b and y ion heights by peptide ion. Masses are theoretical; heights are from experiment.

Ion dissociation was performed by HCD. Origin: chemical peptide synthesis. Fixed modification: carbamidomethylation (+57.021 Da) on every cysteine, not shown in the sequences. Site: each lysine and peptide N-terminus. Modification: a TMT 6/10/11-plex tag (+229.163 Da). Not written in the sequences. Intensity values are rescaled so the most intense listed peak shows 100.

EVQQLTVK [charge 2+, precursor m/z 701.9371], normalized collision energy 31
<pre>
* 359.213|71.4 b1
* 376.276|100.0 y1
* 458.281|57.1 b2
* 475.344|28.6 y2
* 576.392|71.4 y3
* 586.340|42.8 b3
* 689.476|57.1 y4
* 714.398|57.1 b4
* 817.534|42.8 y5
* 827.482|57.1 b5
* 928.530|42.8 b6
* 945.593|57.1 y6
* 1027.599|28.6 b7
* 1044.661|42.8 y7
</pre>

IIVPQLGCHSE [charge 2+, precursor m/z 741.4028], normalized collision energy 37
<pre>
* 235.092|3.0 y2
* 343.254|34.0 b1
* 372.151|22.0 y3
* 456.338|57.0 b2
* 532.182|4.0 y4
* 555.407|100.0 b3
* 589.203|7.0 y5
* 624.360|3.0 b9²⁺
* 652.460|2.0 b4
* 667.876|4.0 b10²⁺
* 702.288|5.0 y6
* 780.518|28.0 b5
* 893.602|7.0 b6
* 927.399|12.0 y8
* 950.624|10.0 b7
* 1026.467|2.0 y9
* 1110.654|9.0 b8
</pre>

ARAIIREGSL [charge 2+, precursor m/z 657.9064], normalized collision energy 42
<pre>
* 132.102|45.8 y1
* 219.134|61.0 y2
* 276.155|3.4 y3
* 301.207|40.7 b1
* 377.760|15.3 b5²⁺
* 405.198|5.1 y4
* 455.811|61.0 b6²⁺
* 457.308|42.4 b2
* 507.806|11.9 y9²⁺
* 520.332|30.5 b7²⁺
* 528.346|15.3 b3
* 548.843|30.5 b8²⁺
* 561.299|27.1 y5
* 592.359|100.0 b9²⁺
* 641.430|18.6 b4
* 674.383|30.5 y6
* 754.514|33.9 b5
* 787.467|20.3 y7
* 858.504|61.0 y8
</pre>

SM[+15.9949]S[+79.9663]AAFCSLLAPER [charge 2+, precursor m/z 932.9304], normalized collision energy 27
<pre>
* 175.119|48.0 y1
* 317.202|17.0 b1
* 401.214|100.0 y3
* 464.238|19.0 b2
* 472.251|63.0 y4
* 585.336|24.0 y5
* 631.236|7.0 b3
* 698.420|14.0 y6
* 773.310|26.0 b5
* 785.452|18.0 y7
* 920.379|15.0 b6
* 945.482|22.0 y8
* 1092.551|24.0 y9
* 1163.588|13.0 y10
* 1234.625|30.0 y11
* 1464.647|9.0 b11
</pre>

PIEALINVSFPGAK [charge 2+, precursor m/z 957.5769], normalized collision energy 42
<pre>
* 327.223|2.0 b1
* 376.276|46.0 y1
* 440.307|24.0 b2
* 447.313|9.0 y2
* 504.334|7.0 y3
* 569.350|74.0 b3
* 601.387|100.0 y4
* 640.387|72.0 b4
* 748.456|16.0 y5
* 753.471|59.0 b5
* 835.488|13.0 y6
* 866.555|22.0 b6
* 934.556|3.0 y7
* 980.598|23.0 b7
* 1048.599|5.0 y8
* 1079.666|7.0 b8
* 1161.683|3.0 y9
* 1166.698|4.0 b9
</pre>

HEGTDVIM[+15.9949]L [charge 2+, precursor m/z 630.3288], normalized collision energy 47
<pre>
* 132.102|1.0 y1
* 279.137|15.0 y2
* 327.674|7.0 b4²⁺
* 367.229|47.0 b1
* 385.188|79.0 b5²⁺
* 496.272|23.0 b2
* 553.293|11.0 b3
* 654.341|9.0 b4
* 769.368|100.0 b5
* 868.436|9.0 b6
</pre>

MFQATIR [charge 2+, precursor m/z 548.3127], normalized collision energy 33
<pre>
* 175.119|100.0 y1
* 288.203|10.0 y2
* 361.211|32.0 b1
* 389.251|6.0 y3
* 460.288|9.0 y4
* 508.279|22.0 b2
* 588.346|10.0 y5
* 636.338|31.0 b3
* 707.375|42.0 b4
* 735.415|37.0 y6
* 808.422|63.0 b5
* 921.507|19.0 b6
</pre>